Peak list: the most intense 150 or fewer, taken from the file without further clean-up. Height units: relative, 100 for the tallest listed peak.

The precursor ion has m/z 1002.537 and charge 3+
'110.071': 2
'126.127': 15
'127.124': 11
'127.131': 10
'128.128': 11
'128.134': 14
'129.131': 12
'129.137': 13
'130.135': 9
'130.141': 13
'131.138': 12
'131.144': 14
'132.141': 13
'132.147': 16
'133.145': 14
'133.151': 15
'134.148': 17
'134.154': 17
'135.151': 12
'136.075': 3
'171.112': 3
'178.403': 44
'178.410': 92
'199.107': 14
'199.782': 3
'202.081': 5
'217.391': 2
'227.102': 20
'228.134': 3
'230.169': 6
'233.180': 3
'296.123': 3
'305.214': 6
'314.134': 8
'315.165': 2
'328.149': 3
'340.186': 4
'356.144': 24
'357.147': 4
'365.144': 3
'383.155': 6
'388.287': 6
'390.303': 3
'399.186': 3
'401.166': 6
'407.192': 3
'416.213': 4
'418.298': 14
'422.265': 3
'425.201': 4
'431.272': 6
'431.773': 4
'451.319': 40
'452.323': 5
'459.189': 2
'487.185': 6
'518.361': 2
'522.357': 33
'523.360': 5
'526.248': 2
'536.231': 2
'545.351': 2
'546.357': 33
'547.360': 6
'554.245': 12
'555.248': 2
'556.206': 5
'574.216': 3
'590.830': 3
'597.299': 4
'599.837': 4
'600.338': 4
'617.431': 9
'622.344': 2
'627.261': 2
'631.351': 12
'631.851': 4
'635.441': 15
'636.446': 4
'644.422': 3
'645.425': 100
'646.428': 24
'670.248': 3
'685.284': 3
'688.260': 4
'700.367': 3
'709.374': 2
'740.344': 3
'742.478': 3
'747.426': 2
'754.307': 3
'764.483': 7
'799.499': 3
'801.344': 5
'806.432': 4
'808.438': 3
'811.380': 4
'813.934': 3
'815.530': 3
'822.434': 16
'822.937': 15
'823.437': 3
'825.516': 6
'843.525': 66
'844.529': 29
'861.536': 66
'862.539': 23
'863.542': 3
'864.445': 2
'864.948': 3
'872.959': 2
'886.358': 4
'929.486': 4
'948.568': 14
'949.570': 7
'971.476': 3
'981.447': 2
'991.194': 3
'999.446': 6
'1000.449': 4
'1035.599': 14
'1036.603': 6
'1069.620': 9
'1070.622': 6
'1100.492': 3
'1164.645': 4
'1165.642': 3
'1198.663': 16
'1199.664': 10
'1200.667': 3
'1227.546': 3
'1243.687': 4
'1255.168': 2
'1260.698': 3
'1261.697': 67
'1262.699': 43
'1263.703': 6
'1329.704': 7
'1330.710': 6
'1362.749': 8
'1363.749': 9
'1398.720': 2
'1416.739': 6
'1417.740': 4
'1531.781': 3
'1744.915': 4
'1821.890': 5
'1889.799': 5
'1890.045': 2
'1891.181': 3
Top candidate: [TMTpro]-LQVPTPEEMSNLTPESSPELAK[TMTpro] (prob. 0.99)
Modifications: a TMTpro tag on the N-terminus and a TMTpro tag on K22 | Chemical formula: C119[13C]14H219N27[15N]4O44S | Calculated monoisotopic mass: 3004.5924 Da | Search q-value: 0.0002 | Protein's organism: Homo sapiens | Residues whose order the peaks leave open: P6-E7, N11-L12
Peaks accounted for: 126.127 reporter ion | 127.124 reporter ion | 127.131 reporter ion | 128.128 reporter ion | 128.134 reporter ion | 129.131 reporter ion | 129.137 reporter ion | 130.135 reporter ion | 130.141 reporter ion | 131.138 reporter ion | 131.144 reporter ion | 132.141 reporter ion | 132.147 reporter ion | 133.145 reporter ion | 133.151 reporter ion | 134.148 reporter ion | 134.154 reporter ion | 135.151 reporter ion | 171.112 internal-PT-CO | 199.107 internal-PT | 202.081 internal-SN | 227.102 internal-PE | 228.134 internal-QV | 296.123 internal-PES-H2O | 305.214 tag ion | 314.134 internal-PES | 315.165 internal-SNL | 328.149 internal-TPE | 340.186 internal-PEL | 356.144 internal-PEE | 357.147 internal-PEE 13C | 390.303 a1 | 401.166 internal-PESS | 416.213 internal-SNLT | 418.298 b1 | 422.265 y5-H2O^2+ | 425.201 internal-PTPE | 431.272 y5^2+ | 431.773 y5^2+ 13C | 451.319 y1 | 452.323 y1 13C | 487.185 internal-PEEM | 518.361 a2 | 522.357 y2 | 523.360 y2 13C | 546.357 b2 | 547.360 b2 13C | 554.245 internal-PTPEE | 555.248 internal-PTPEE 13C | 574.216 internal-PEEMS | 617.431 a3 | 622.344 y9-H2O^2+ | 627.261 internal-PESSPE | 631.351 y9^2+ | 631.851 y9^2+ 13C | 635.441 y3 | 636.446 y3 13C | 645.425 b3 | 646.428 b3 13C | 685.284 internal-PTPEEM | 688.260 internal-PEEMSN | 742.478 b4 | 764.483 y4 | 815.530 a5 | 825.516 b5-H2O | 843.525 b5 | 844.529 b5 13C | 861.536 y5 | 862.539 y5 13C | 863.542 y5 13C2 | 948.568 y6 | 949.570 y6 13C | 1035.599 y7 | 1036.603 y7 13C | 1069.620 b7 | 1070.622 b7 13C | 1164.645 y8 | 1165.642 y8 13C | 1198.663 b8 | 1199.664 b8 13C | 1200.667 b8 13C2 | 1243.687 y9-H2O | 1261.697 y9 | 1262.699 y9 13C | 1263.703 y9 13C2 | 1329.704 b9 | 1330.710 b9 13C | 1362.749 y10 | 1363.749 y10 13C | 1398.720 b10-H2O | 1416.739 b10 | 1417.740 b10 13C | 1744.915 b13

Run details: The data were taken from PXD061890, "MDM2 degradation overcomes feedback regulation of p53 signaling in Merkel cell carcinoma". The sample was sourced from Homo sapiens. Protease: trypsin. The spectra come from Orbitrap Fusion Lumos, and fragmentation was by HCD.